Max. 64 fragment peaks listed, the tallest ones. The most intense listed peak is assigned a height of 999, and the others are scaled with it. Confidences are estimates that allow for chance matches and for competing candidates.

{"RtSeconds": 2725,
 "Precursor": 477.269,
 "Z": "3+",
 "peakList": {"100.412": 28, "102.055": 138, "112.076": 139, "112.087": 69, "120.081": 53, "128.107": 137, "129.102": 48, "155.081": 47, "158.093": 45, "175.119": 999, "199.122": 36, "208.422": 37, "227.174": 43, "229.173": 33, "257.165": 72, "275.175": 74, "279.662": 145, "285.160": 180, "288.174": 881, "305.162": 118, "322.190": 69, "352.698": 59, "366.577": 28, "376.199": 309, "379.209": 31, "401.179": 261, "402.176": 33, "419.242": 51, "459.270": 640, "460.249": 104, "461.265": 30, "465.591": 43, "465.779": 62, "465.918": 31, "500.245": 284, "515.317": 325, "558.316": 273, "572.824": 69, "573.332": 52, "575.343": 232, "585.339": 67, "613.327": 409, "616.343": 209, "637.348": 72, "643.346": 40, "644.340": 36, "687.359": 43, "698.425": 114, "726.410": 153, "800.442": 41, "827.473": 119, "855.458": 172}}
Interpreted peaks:
175.119	y1 +R
575.343	y4 +PFR
288.174	y4(2+)
352.698	y5(2+) +E
465.779	y7(2+) +LL
515.317	y8(2+) +V
572.824	y9(2+) +D
616.343	y10(2+) +S
199.122	b1 +[Acetyl]-R
401.179	b3 +SD
500.245	b4 +V
613.327	b5 +L
726.410	b6 +L
855.458	b7 +E
158.093	y1-NH3
461.265	y3-NH3
558.316	y4-NH3
279.662	y4-NH3(2+)
687.359	y5-NH3
800.442	y6-NH3
585.339	a5
698.425	a6
227.174	internal-LL
102.055	imm(E)
112.087	imm(R-NH3)
120.081	imm(F)
Rank 1: [Acetyl]-RSDVLLEPFRR (confidence 75%)

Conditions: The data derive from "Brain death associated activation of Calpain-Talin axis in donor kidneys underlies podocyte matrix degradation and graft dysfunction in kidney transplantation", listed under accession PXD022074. In terms of species, the sample is from Homo sapiens. Conditions of this sample: run type: fraction series; material: kidney cortex biopsy, pooled; fraction: gel slice 15. The protease here was trypsin. MS instrument: Q Exactive HF.